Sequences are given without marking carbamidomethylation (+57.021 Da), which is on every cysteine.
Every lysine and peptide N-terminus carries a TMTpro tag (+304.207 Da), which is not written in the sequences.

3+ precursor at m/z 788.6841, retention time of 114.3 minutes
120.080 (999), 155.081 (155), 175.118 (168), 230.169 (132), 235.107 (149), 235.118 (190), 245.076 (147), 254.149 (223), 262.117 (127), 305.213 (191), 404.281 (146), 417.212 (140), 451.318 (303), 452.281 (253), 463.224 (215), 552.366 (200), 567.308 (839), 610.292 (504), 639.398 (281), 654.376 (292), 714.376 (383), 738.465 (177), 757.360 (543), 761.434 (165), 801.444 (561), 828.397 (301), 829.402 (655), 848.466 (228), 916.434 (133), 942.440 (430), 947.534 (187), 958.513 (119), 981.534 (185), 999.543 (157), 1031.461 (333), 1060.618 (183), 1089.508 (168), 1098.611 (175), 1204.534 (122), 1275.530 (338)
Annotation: 175.12 y1 +R | 463.22 y4 +NSS | 610.29 y5 +F | 757.36 y6 +F | 828.40 y7 +A | 942.44 y8 +N | 1089.51 y9 +F | 1204.53 y10 +D | 452.28 b1 +F | 567.31 b2 +D | 714.38 b3 +F | 829.40 b4 +D | 916.43 b5 +S | 1031.46 b6 +D | 1275.53 b8 +ED | 245.08 int(DE) | 262.12 int(FN) | 120.08 Imm-F | 305.21 whole tag
First choice: FDFDSDEDFNAFFNSSR, probability 99%
Modified residues: only the fixed ones
Theoretical neutral mass: 2363.0303 Da
Precursor error: +0.1 ppm
Bond coverage: 14 of 16
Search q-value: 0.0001
Source protein: Exportin-5 (Xpo5, Q924C1)
Residues: 424-440
Order not fixed by the main ion series: N14-S16
Looks chimeric with: VSYFPTVPGVYIVSTK (3+), giving 451.32 y1 | 552.37 y2 | 639.40 y3 | 654.38 b3 | 738.47 y4 | 801.44 b4 | 999.54 b6 | 1098.61 b7

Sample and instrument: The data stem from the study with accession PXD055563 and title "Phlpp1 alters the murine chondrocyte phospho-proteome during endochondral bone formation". Species of origin: Mus musculus. Sample details: material: chondrocytes; extract: total protein (unenriched); fraction: 11. Digestion was done with trypsin. Data acquired on Orbitrap Fusion Lumos.